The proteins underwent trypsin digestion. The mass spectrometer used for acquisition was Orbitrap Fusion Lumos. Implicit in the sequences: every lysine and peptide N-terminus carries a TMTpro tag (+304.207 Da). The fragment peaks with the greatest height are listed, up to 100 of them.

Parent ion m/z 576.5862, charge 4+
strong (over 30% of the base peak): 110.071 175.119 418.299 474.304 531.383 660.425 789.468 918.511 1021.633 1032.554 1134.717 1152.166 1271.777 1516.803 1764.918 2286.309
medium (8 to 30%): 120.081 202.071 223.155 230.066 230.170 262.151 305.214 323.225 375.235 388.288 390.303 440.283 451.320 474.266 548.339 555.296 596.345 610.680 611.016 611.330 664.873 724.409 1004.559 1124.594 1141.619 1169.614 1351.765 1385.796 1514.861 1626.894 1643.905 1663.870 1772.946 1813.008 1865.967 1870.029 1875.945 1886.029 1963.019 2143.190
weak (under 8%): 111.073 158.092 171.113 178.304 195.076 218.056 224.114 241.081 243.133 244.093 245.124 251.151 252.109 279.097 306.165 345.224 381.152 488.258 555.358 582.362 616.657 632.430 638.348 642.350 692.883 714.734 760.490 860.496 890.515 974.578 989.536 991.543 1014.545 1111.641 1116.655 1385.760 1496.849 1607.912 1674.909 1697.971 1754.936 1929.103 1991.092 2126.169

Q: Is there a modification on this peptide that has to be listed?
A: No, none.

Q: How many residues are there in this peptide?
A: 14 amino acid residues.

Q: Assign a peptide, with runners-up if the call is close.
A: {"ILEEENHIKDVLSR": 0.99}

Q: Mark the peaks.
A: y6 at 1021.633; Imm-H at 110.071; b1 at 418.299; y7 at 1134.717; y4 at 474.304; b6 at 1032.554; y8 at 1271.777; b3 at 660.425; b2 at 531.383; b4 at 789.468; parent²⁺ at 1152.166; y1 at 175.119; b5 at 918.511; y13 at 1886.029; tag ion at 305.214; b10³⁺ iso1 at 611.016; y3 at 375.235; a1 at 390.303; a7 at 1141.619; b7 at 1169.614; y12 at 1772.946; int KD at 548.339; y2 at 262.151; y10 at 1514.861; b10-NH3 at 1813.008; y11 at 1643.905; b10³⁺ at 610.680; a6 at 1004.559; int HI-CO at 223.155; Imm-H iso1 at 111.073; y1-NH3 at 158.092; y2-NH3 at 245.124; a3 at 632.430; a5 at 890.515; int NH at 252.109; y10-H2O at 1496.849; b6-H2O at 1014.545; int EN at 244.093; b9-NH3 at 1697.971; y12-H2O at 1754.936; int IKDV at 760.490; int NH-CO at 224.114; int HI at 251.151; int ENH at 381.152; int LE at 243.133; b11 at 1929.103

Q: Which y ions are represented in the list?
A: y1, y2, y3, y4, y6, y7, y8, y10, y11, y12 and y13.

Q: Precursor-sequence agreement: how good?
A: Error in ppm: +0.7 (calculated m/z 576.5858).

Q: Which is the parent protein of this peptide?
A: Exportin-5 (Xpo5, Q924C1), residues 105 to 118.